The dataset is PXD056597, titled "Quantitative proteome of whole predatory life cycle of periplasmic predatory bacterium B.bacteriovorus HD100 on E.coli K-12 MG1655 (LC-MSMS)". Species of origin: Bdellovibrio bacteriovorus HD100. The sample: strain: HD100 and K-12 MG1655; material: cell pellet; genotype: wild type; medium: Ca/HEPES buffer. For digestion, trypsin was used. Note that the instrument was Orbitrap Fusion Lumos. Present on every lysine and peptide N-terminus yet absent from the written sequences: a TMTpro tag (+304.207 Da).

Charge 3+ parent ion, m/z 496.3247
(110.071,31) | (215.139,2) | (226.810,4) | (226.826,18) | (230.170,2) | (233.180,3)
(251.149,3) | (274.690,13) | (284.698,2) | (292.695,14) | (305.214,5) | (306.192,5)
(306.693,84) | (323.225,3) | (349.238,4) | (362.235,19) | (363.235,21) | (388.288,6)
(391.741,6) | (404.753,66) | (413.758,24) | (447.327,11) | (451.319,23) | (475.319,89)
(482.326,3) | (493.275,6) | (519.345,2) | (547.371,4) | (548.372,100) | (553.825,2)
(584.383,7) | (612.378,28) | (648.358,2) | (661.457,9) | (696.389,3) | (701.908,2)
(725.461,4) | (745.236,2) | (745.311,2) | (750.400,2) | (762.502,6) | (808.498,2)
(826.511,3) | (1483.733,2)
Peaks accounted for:
y1	451.32
y2	548.37
y2^2	274.69
y3	661.46
y4	762.50
b1	362.24
b2	475.32
b3	612.38
b3^2	306.69
b4	725.46
b4^2	363.24
b5	826.51
b5^2	413.76
b5-18	808.50
b5-18^2	404.75
a2	447.33
a3	584.38
int(LT)	215.14
int(IH)	251.15
Imm-H	110.07
intact tag	305.21
Ranked matches:
* GIHLTLPK - 0.99
Mods: only the fixed ones
Matched intensity: 85%
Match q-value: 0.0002
From protein: Glycerol-3-phosphate dehydrogenase (glpD, Q6MR87)
Residues: 255-262
Organism: Bdellovibrio bacteriovorus
Order taken from the database: none